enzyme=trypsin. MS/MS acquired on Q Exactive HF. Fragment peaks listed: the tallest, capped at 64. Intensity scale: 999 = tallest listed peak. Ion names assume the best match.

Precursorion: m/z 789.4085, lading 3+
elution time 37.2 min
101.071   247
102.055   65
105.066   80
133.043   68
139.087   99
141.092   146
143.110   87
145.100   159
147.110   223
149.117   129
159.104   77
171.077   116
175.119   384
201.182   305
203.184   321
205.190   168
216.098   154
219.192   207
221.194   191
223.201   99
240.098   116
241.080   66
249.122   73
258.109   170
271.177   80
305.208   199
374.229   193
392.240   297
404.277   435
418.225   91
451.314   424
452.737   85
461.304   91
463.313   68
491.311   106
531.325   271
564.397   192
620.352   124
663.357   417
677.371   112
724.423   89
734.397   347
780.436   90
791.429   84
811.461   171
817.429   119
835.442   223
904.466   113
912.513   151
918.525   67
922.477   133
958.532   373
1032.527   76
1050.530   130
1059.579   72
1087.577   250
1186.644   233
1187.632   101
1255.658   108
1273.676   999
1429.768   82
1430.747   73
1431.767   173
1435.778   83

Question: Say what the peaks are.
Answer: {"451.314": "y1", "564.397": "y2", "724.423": "y3", "811.461": "y4", "912.513": "y5", "1059.579": "y6", "404.277": "b1", "461.304": "b2", "663.357": "b4", "734.397": "b5", "835.442": "b6", "922.477": "b7", "1050.530": "b8", "817.429": "b6-H2O", "904.466": "b7-H2O", "1032.527": "b8-H2O", "101.071": "immonium Q", "102.055": "immonium E", "133.043": "immonium C(cam)", "305.208": "cleaved tag"}

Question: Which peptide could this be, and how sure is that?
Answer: (itraq8)-VGSDATSQQEFTSC(cam)LK(itraq8)
Chance of being right: 0.99

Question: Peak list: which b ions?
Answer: b1, b2, b4, b5, b6, b7 and b8.

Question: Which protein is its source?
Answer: Peroxisomal biogenesis factor 19 (PEX19, A0A8C2NI16), residues 147 to 162.

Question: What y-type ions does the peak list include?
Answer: y1, y2, y3, y4, y5 and y6.